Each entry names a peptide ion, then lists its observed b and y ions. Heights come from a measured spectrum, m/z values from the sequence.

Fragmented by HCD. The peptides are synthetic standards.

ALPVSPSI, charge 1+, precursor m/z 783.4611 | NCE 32
mz:185.128 int:4.0 [b2]
mz:219.134 int:18.0 [y2]
mz:282.181 int:18.0 [b3]
mz:316.187 int:100.0 [y3]
mz:381.250 int:5.0 [b4]
mz:403.219 int:61.0 [y4]
mz:468.282 int:10.0 [b5]
mz:599.340 int:62.0 [y6]
mz:712.424 int:2.0 [y7]

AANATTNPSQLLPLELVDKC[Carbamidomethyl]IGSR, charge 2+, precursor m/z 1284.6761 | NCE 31
mz:143.081 int:2.0 [b2]
mz:175.119 int:5.0 [y1]
mz:257.124 int:15.0 [b3]
mz:262.151 int:3.0 [y2]
mz:319.172 int:15.0 [y3]
mz:328.162 int:15.0 [b4]
mz:429.209 int:10.0 [b5]
mz:432.257 int:8.0 [y4]
mz:530.257 int:5.0 [b6]
mz:592.287 int:17.0 [y5]
mz:644.300 int:13.0 [b7]
mz:693.874 int:4.0 [y12^2]
mz:720.382 int:52.0 [y6]
mz:741.353 int:2.0 [b8]
mz:750.416 int:2.0 [y13^2]
mz:828.385 int:2.0 [b9]
mz:835.409 int:18.0 [y7]
mz:914.503 int:1.0 [y16^2]
mz:934.477 int:11.0 [y8]
mz:956.443 int:5.0 [b10]
mz:963.030 int:13.0 [y17^2]
mz:1020.051 int:5.0 [y18^2]
mz:1047.562 int:15.0 [y9]
mz:1069.527 int:12.0 [b11]
mz:1121.099 int:2.0 [y20^2]
mz:1156.618 int:1.0 [y21^2]
mz:1176.604 int:8.0 [y10]
mz:1182.611 int:7.0 [b12]
mz:1213.639 int:2.0 [y22^2]
mz:1289.688 int:3.0 [y11]
mz:1386.741 int:100.0 [y12]
mz:1499.825 int:25.0 [y13]
mz:1612.909 int:12.0 [y14]
mz:1740.968 int:3.0 [y15]
mz:1925.052 int:19.0 [y17]

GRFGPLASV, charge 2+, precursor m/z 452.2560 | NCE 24
mz:118.086 int:18.0 [y1]
mz:205.118 int:69.0 [y2]
mz:214.130 int:2.0 [b2]
mz:258.140 int:8.0 [b5^2]
mz:276.155 int:7.0 [y3]
mz:314.682 int:3.0 [b6^2]
mz:350.200 int:13.0 [b7^2]
mz:393.716 int:21.0 [b8^2]
mz:418.220 int:3.0 [b4]
mz:486.292 int:2.0 [y5]
mz:628.357 int:36.0 [b6]
mz:699.394 int:100.0 [b7]
mz:786.426 int:37.0 [b8]

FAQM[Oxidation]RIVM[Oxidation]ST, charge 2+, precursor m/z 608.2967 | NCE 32
mz:120.066 int:18.0 [y1]
mz:207.098 int:40.0 [y2]
mz:219.113 int:49.0 [b2]
mz:347.171 int:16.0 [b3]
mz:354.133 int:33.0 [y3]
mz:382.200 int:18.0 [b6^2]
mz:431.734 int:21.0 [b7^2]
mz:499.244 int:18.0 [y8^2]
mz:505.252 int:22.0 [b8^2]
mz:650.308 int:29.0 [b5]
mz:722.387 int:27.0 [y6]
mz:763.392 int:38.0 [b6]
mz:862.460 int:100.0 [b7]
mz:997.481 int:25.0 [y8]
mz:1009.496 int:34.0 [b8]
mz:1068.518 int:22.0 [y9]

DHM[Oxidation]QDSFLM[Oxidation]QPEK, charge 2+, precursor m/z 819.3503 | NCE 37
mz:147.113 int:13.0 [y1]
mz:253.093 int:100.0 [b2]
mz:276.155 int:10.0 [y2]
mz:373.208 int:68.0 [y3]
mz:400.129 int:14.0 [b3]
mz:501.267 int:5.0 [y4]
mz:643.214 int:7.0 [b5]
mz:648.302 int:7.0 [y5]
mz:730.246 int:2.0 [b6]
mz:761.386 int:6.0 [y6]
mz:877.315 int:7.0 [b7]
mz:908.455 int:1.0 [y7]
mz:990.399 int:8.0 [b8]
mz:995.487 int:5.0 [y8]
mz:1110.514 int:7.0 [y9]
mz:1238.572 int:2.0 [y10]

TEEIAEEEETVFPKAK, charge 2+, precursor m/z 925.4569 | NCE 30
mz:147.113 int:6.0 [y1]
mz:218.150 int:7.0 [y2]
mz:231.098 int:41.0 [b2]
mz:360.140 int:100.0 [b3]
mz:443.298 int:79.0 [y4]
mz:473.224 int:23.0 [b4]
mz:544.261 int:9.0 [b5]
mz:590.366 int:41.0 [y5]
mz:673.304 int:5.0 [b6]
mz:689.434 int:6.0 [y6]
mz:745.891 int:9.0 [y13^2]
mz:790.482 int:19.0 [y7]
mz:810.412 int:24.0 [y14^2]
mz:919.525 int:24.0 [y8]
mz:1048.567 int:29.0 [y9]
mz:1177.610 int:38.0 [y10]
mz:1306.652 int:46.0 [y11]
mz:1377.690 int:79.0 [y12]
mz:1490.774 int:8.0 [y13]

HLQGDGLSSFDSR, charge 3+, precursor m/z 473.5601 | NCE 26
mz:175.119 int:3.0 [y1]
mz:251.150 int:9.0 [b2]
mz:262.151 int:39.0 [y2]
mz:262.627 int:5.0 [y4^2]
mz:276.132 int:3.0 [b5^2]
mz:304.643 int:5.0 [b6^2]
mz:306.143 int:5.0 [y5^2]
mz:349.659 int:7.0 [y6^2]
mz:377.178 int:27.0 [y3]
mz:379.209 int:5.0 [b3]
mz:404.701 int:8.0 [b8^2]
mz:436.230 int:3.0 [b4]
mz:524.246 int:43.0 [y4]
mz:551.257 int:9.0 [b5]
mz:608.279 int:100.0 [b6]
mz:611.278 int:48.0 [y5]
mz:698.310 int:80.0 [y6]
mz:721.363 int:36.0 [b7]
mz:808.395 int:5.0 [b8]
mz:895.427 int:2.0 [b9]

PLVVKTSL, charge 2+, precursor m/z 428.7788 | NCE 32
mz:132.102 int:12.0 [y1]
mz:211.144 int:100.0 [b2]
mz:219.134 int:19.0 [y2]
mz:310.213 int:29.0 [b3]
mz:319.715 int:2.0 [b6^2]
mz:320.182 int:10.0 [y3]
mz:363.231 int:4.0 [b7^2]
mz:409.281 int:8.0 [b4]
mz:448.277 int:82.0 [y4]
mz:537.376 int:2.0 [b5]
mz:547.345 int:48.0 [y5]
mz:638.424 int:2.0 [b6]
mz:646.413 int:56.0 [y6]
mz:725.456 int:2.0 [b7]
mz:759.497 int:25.0 [y7]

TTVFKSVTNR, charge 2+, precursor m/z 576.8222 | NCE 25
mz:426.240 int:1.0 [y7^2]
mz:475.775 int:3.0 [y8^2]
mz:576.310 int:100.0 [y5]
mz:704.405 int:2.0 [y6]
mz:851.473 int:3.0 [y7]

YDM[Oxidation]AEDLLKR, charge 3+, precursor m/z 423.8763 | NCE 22
mz:175.119 int:3.0 [y1]
mz:265.195 int:10.0 [y4^2]
mz:279.098 int:16.0 [b2]
mz:303.214 int:4.0 [y2]
mz:322.708 int:6.0 [y5^2]
mz:387.229 int:3.0 [y6^2]
mz:416.298 int:5.0 [y3]
mz:422.748 int:24.0 [y7^2]
mz:426.133 int:5.0 [b3]
mz:496.266 int:64.0 [y8^2]
mz:497.170 int:1.0 [b4]
mz:529.382 int:3.0 [y4]
mz:553.779 int:100.0 [y9^2]
mz:626.213 int:1.0 [b5]
mz:644.409 int:4.0 [y5]
mz:741.240 int:4.0 [b6]
mz:773.452 int:3.0 [y6]
mz:844.489 int:4.0 [y7]

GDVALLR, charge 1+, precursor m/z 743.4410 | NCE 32
mz:175.119 int:32.0 [y1]
mz:272.124 int:16.0 [b3]
mz:288.203 int:4.0 [y2]
mz:343.161 int:28.0 [b4]
mz:401.287 int:2.0 [y3]
mz:456.245 int:18.0 [b5]
mz:472.324 int:3.0 [y4]
mz:569.329 int:2.0 [b6]
mz:571.393 int:100.0 [y5]

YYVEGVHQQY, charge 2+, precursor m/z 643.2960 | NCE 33
mz:182.081 int:12.0 [y1]
mz:310.140 int:2.0 [y2]
mz:327.134 int:100.0 [b2]
mz:426.202 int:7.0 [b3]
mz:438.198 int:9.0 [y3]
mz:575.257 int:62.0 [y4]
mz:612.266 int:2.0 [b5]
mz:674.326 int:4.0 [y5]
mz:731.347 int:40.0 [y6]
mz:860.390 int:42.0 [y7]
mz:959.458 int:72.0 [y8]
mz:976.452 int:2.0 [b8]
mz:1104.511 int:3.0 [b9]
mz:1122.521 int:16.0 [y9]